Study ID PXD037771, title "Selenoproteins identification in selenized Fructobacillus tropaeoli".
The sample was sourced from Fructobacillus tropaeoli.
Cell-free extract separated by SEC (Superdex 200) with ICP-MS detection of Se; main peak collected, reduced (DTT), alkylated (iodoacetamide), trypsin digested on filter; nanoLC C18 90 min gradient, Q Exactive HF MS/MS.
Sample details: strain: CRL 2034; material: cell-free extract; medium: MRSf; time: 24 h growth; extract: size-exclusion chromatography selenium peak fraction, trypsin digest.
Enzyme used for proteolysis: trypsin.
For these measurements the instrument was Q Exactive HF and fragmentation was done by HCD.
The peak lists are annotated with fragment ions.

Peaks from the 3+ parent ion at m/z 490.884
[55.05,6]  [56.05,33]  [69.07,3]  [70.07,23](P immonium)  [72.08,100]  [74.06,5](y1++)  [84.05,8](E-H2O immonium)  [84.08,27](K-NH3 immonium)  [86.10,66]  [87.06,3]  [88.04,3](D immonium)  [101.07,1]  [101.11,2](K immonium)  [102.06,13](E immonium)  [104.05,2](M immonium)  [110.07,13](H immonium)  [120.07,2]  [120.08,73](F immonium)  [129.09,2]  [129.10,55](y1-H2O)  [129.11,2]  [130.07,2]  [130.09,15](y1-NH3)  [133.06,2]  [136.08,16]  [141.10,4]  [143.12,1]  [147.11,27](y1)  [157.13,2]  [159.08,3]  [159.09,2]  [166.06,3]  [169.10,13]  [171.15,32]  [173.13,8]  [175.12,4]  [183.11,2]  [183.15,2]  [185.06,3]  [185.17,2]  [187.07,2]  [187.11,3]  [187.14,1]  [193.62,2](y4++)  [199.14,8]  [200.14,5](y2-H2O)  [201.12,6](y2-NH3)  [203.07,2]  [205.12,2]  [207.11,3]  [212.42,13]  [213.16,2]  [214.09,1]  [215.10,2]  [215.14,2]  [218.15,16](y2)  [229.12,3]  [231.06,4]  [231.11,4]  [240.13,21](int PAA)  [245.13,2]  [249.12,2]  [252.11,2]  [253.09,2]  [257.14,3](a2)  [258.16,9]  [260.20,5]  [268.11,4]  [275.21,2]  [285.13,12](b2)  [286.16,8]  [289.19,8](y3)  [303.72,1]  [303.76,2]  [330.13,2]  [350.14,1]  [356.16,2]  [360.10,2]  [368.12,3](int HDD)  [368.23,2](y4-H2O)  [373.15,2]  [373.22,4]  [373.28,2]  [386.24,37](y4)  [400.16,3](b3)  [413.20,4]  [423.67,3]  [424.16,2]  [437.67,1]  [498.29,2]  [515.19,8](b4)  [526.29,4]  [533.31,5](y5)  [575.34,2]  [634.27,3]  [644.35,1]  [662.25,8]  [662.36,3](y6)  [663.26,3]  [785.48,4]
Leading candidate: FHDDFM(+15.99)EFPAAK (99%)
Mods: oxidation on M6
Elemental formula: C68H91N15O20S
Monoisotopic mass: 1469.6286 Da
Bond coverage: 9 of 11
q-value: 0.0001
Precursor neutral mass: 1469.630 Da